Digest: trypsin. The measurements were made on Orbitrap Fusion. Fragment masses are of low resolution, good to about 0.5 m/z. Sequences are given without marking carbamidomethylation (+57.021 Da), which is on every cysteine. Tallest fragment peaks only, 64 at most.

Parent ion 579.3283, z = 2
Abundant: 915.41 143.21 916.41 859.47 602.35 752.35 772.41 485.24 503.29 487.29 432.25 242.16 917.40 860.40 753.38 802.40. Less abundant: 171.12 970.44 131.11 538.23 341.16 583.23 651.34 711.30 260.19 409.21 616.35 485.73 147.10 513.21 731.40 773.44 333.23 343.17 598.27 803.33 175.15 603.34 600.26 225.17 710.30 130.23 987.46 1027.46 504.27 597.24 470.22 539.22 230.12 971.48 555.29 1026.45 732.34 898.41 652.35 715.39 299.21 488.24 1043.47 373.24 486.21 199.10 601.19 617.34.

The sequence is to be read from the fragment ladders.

Precursor m/z 579.3283, charge 2+, neutral mass 1156.642 Da.

The y-ion series, read from the C-terminus, with a start of 19.018 (water plus a proton):
y1 147.10: +128.08 = K/Q
y2 260.19: +113.09 = L/I
y3 373.24: +113.05 = L/I
y4 487.29: +114.05 = N
y5 602.35: +115.06 = D
y6 715.39: +113.04 = L/I
y7 772.41: +57.02 = G
y8 859.47: +87.06 = S
y9 987.46: +127.99 = K/Q
MH+ minus the last y ion: 170.19 = perhaps A + V, or G + L/I (order unknown)

b series, read from the N-terminus, starting from a proton (1.007):
b2 171.12: +170.11 = perhaps A + V, or G + L/I (order unknown)
b3 299.21: +128.09 = K/Q
b 898.41: +599.20 = an unresolved gap
Step from the last b ion to MH+ less water: 241.23 = perhaps K/Q + L/I (order unknown)

Sequence with mass gaps: [170.11 Da](K/Q)SGLDNLL(K/Q). Leu and Ile weigh the same, so both are written L.

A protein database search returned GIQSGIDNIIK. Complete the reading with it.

170.11: GI, 170.106 by calculation
Its calculated mass is 1156.645 Da, and the precursor gives 1156.642.

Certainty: high, 99%
Identified fragments: {"143.21": "a2", "147.10": "y1", "171.12": "b2", "242.16": "y2-H2O", "260.19": "y2", "299.21": "b3", "373.24": "y3", "485.24": "y9-H2O²⁺", "487.29": "y4", "488.24": "y4 13C", "538.23": "b6-H2O", "602.35": "y5", "603.34": "y5 13C", "715.39": "y6", "772.41": "y7", "773.44": "y7 13C", "859.47": "y8", "860.40": "y8 13C", "898.41": "b9", "987.46": "y9"}